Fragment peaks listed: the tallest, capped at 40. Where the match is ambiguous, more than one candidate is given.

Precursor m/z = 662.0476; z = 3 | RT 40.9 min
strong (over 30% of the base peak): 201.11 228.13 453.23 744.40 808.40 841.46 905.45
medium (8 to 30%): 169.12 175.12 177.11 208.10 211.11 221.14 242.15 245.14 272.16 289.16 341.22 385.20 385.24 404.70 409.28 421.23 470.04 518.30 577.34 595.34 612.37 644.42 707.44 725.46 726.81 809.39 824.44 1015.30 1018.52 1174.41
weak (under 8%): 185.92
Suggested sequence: LNLLTGLLQLPPELM(ox)FR
ID confidence: 90%
Chemical formula: C92H154N22O24S | Theoretical neutral mass: 1983.1227 Da | Matched intensity: 68% | From protein: 2-oxoadipate dehydrogenase complex component E1 (Dhtkd1, A2ATU0) | Position in protein: 228-244 | Observed mass: 1983.121 Da | Order taken from the database: L1-N2, L4-G6, L8-L10, P12-F16
Ions assigned: {"841.46": "y(7)-CH4SO", "228.13": "b(2)", "744.40": "y(6)-CH4SO", "905.45": "y(7)", "453.23": "y(7)^2", "808.40": "y(6)", "341.22": "b(3)", "421.23": "y(7)-CH4SO^2", "404.70": "y(6)^2", "272.16": "int. LTG", "385.24": "int. LLTG", "175.12": "y(1)", "612.37": "b(6)", "725.46": "b(7)", "707.44": "b(7)-H2O", "595.34": "b(6)-NH3", "518.30": "y(4)-CH4SO", "211.11": "b(2)-NH3"}

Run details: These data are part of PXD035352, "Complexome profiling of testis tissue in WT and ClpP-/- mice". This sample is of Mus musculus origin. Testis mitochondria solubilised with digitonin, blue native PAGE (3-18% gradient), lanes cut into equal slices, in-gel trypsin digestion; nano-LC C18 reversed-phase on Q Exactive Plus, data-dependent acquisition, positive mode. Sample conditions: run type: fraction series; material: testis mitochondria; genotype: ClpP knockout; extract: digitonin-solubilised mitochondrial complexes, blue native gel slice. Digestion protease: trypsin. Which fragmentation method? HCD.